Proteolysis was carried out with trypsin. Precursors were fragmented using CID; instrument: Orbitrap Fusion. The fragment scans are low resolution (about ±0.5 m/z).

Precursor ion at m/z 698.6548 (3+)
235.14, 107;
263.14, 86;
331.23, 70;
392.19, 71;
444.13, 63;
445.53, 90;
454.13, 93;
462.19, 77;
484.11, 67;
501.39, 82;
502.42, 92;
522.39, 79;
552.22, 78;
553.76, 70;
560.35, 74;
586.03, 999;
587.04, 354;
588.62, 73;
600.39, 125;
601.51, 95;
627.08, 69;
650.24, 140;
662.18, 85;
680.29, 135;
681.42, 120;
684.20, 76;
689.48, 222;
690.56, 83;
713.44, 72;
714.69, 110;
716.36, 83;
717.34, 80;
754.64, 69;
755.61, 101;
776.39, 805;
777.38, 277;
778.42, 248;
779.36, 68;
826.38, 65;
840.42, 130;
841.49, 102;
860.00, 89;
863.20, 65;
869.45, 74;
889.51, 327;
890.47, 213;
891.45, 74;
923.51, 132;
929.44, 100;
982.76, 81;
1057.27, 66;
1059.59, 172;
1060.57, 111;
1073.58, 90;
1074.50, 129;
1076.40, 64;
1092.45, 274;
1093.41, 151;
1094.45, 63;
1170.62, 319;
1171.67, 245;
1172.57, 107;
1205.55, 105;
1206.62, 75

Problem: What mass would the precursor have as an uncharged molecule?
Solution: It comes to 2092.943 Da, via (m/z − 1.00728) × 3.

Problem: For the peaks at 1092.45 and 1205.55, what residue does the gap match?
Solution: Gap 113.10: leucine or isoleucine (L/I), residue mass 113.08.

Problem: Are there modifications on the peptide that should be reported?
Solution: No modification to report.

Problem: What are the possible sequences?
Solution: DFEEEQQEGLLSEVNAEK - almost certain

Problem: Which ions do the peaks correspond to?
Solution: y11-H2O++ 586.03 | y7 776.39 | y8 889.51 | y7 isotope 777.38 | b9 1092.45 | y6 689.48 | y8 isotope 890.47 | y10 1059.59 | b9 isotope 1093.41 | b5 650.24 | y10 isotope 1060.57 | a2 235.14 | b10 1205.55 | y8++ 445.53 | b2 263.14 | y6 isotope 690.56 | b10 isotope 1206.62 | y5 560.35 | b3 392.19

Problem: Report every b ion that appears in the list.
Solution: b2, b3, b5, b9 and b10.

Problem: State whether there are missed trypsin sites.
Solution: Missed sites: 0.

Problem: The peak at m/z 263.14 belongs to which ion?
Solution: m/z 263.14 represents b2, namely the first 2 residues (DF), charge 1+.